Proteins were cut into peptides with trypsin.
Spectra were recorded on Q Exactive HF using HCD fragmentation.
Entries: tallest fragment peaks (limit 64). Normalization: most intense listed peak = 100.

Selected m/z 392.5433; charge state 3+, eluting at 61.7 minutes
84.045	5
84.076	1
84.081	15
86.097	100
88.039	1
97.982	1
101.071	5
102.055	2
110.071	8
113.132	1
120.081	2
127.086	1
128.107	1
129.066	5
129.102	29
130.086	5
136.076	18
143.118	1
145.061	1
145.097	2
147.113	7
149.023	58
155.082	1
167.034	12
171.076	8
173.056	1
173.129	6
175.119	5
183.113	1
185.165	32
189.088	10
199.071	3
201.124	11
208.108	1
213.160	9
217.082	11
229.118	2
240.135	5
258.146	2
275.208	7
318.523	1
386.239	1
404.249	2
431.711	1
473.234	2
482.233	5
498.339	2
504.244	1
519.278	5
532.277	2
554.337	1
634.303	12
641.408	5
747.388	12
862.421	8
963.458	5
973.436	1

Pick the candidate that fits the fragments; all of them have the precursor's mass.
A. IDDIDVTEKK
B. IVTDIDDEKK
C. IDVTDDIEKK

IVTDIDDEKK (B). Series b and y, matched ions: 4 for A, 11 for B and 5 for C.

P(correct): 99%
Fragment assignments:
86.097,L/I immonium
185.165,a2
129.102,y1-H2O
84.081,K-NH3 immonium
634.303,y5
747.388,y6
217.082,int(TD)
201.124,int(VT)
189.088,int(TD-CO)
213.160,b2
862.421,y7
147.113,y1
275.208,y2
173.129,int(VT-CO)
240.135,int(EK-H2O)
84.045,E-H2O immonium
130.086,y1-NH3
963.458,y8
482.233,y8++
519.278,y4
199.071,int(TD-H2O)
229.118,int(DI)
404.249,y3
258.146,int(EK)
473.234,y8-H2O++
102.055,E immonium
88.039,D immonium
386.239,y3-H2O
183.113,int(VT-H2O)
431.711,y7++